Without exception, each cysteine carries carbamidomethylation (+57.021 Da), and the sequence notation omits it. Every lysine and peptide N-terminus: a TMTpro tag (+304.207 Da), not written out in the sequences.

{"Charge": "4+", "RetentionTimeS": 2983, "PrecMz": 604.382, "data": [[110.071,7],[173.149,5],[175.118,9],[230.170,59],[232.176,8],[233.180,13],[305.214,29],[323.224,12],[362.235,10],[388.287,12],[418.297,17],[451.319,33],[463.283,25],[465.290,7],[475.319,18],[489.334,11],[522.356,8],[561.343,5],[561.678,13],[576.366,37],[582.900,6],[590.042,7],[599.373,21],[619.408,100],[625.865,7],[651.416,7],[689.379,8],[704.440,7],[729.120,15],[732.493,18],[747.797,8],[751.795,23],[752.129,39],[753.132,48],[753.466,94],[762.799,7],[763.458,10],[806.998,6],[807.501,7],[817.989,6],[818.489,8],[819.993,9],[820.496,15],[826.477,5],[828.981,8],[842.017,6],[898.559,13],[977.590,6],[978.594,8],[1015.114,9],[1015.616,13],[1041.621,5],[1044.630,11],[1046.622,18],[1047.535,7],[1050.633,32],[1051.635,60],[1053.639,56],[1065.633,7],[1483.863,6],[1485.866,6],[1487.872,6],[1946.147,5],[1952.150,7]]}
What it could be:
- GTPEKEKLPAK: secure, 99%
Modified residues: only the fixed ones
Monoisotopic mass: 2413.5051 Da
Cleavages seen: 9 of 10
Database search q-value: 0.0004
From protein: Sorbin and SH3 domain-containing protein 2 (SORBS2, O94875)
Protein positions: 859-869
Observed mass: 2413.499 Da
Order not fixed by the main ion series: P3-E4
What each peak is:
m/z 451.32: y1
m/z 522.36: y2
m/z 619.41: y3
m/z 732.49: y4
m/z 582.90: y5++
m/z 651.42: y9+++
m/z 362.24: b1
m/z 463.28: b2
m/z 689.38: b4
m/z 561.34: b5++
m/z 625.87: b6++
m/z 842.02: b7++
m/z 561.68: b7+++
m/z 898.56: b8++
m/z 599.37: b8+++
m/z 305.21: intact tag

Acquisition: The biological source of the sample is Homo sapiens. Proteolytic enzyme: trypsin. Instrument = Orbitrap Exploris 480; fragmentation = HCD.